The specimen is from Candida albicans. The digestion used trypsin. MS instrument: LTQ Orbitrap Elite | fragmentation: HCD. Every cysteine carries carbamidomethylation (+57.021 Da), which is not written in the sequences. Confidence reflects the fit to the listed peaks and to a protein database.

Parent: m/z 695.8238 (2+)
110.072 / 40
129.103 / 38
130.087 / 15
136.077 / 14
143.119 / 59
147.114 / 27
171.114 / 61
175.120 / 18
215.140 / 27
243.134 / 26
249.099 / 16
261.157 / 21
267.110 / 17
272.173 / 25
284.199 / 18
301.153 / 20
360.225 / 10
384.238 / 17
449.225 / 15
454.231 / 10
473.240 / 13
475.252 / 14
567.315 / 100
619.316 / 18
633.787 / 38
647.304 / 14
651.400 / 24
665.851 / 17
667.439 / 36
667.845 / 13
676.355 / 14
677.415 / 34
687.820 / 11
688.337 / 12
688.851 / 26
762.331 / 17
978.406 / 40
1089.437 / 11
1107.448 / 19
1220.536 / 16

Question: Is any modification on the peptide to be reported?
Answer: Negative.

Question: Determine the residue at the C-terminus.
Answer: Residue: lysine (K).

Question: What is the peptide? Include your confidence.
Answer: AVLESEDGDDVNK
Assignment confidence: high, 99%
Other possibilities: nothing close

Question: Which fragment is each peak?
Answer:
y1+: 147.114
y2+: 261.157
y3+: 360.225
y4+: 475.252
y6+: 647.304
y7+: 762.331
y9+: 978.406
y10+: 1107.448
y11+: 1220.536
b2+: 171.114
b3+: 284.199
y1-H2O+: 129.103
y1-NH3+: 130.087
y10-H2O+: 1089.437
a2+: 143.119